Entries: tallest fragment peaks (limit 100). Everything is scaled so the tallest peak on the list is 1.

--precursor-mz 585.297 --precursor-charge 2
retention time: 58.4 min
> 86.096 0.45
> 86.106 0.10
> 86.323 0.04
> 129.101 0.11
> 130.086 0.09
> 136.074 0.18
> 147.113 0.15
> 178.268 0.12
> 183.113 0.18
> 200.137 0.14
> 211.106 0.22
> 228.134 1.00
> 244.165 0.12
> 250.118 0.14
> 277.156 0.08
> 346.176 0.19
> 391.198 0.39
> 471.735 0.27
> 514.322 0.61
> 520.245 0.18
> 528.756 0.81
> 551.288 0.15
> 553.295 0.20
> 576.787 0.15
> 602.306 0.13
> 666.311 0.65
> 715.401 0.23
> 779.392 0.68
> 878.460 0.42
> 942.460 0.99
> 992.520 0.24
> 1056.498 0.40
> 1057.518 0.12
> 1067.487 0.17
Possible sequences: {"INYLDEM(ox)KK": 0.99}
Matched intensity: 79% | Cleavages seen: 6 of 8 | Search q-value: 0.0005 | Residues whose order the peaks leave open: E6-K8
Assigned peaks: immonium L/I = 86.096, y1-H2O = 129.101, y1-NH3 = 130.086, immonium Y = 136.074, y1 = 147.113, a2 = 200.137, b2-NH3 = 211.106, b2 = 228.134, internal YL = 277.156, b3 = 391.198, y7^2 = 471.735, y8-NH3^2 = 520.245, y8^2 = 528.756, y4 = 551.288, precursor-CH4SO^2 = 553.295, precursor-NH3^2 = 576.787, y5 = 666.311, y6-CH4SO = 715.401, y6 = 779.392, y7-CH4SO = 878.460, y7 = 942.460, y8 = 1056.498

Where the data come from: Experimental condition: organism: Saccharomyces cerevisiae. Proteolytic enzyme: trypsin. Dissociation method: HCD.